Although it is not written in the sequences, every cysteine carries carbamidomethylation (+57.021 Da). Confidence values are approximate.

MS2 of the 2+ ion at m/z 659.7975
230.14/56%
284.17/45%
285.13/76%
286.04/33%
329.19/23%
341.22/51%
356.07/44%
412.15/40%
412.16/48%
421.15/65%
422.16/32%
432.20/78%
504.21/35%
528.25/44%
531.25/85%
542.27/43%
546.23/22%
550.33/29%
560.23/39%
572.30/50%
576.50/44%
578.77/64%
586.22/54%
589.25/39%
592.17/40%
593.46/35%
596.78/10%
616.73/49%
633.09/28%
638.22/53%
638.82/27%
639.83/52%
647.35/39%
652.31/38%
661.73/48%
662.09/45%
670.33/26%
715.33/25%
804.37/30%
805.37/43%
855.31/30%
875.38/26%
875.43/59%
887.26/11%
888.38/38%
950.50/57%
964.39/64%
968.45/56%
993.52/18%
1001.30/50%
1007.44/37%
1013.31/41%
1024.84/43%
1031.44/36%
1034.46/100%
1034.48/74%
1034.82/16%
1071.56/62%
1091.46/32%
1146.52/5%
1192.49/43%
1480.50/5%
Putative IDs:
- FHFGDSLCAHK, probability 0.90
Monoisotopic mass: 1317.5924 Da
Error: -9.1 ppm
Neutral mass: 1317.580 Da
Order not fixed by the main ion series: F1-H2, G4-L7, H10-K11
Peak annotations: 284.17 -> y2 | 285.13 -> b2 | 432.20 -> b3 | 804.37 -> b7 | 964.39 -> b8 | 1034.48 -> y9

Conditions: Sample conditions: organism: Macaca fascicularis; material: sperm. The proteins were cleaved with trypsin. The peptides were measured on timsTOF Pro.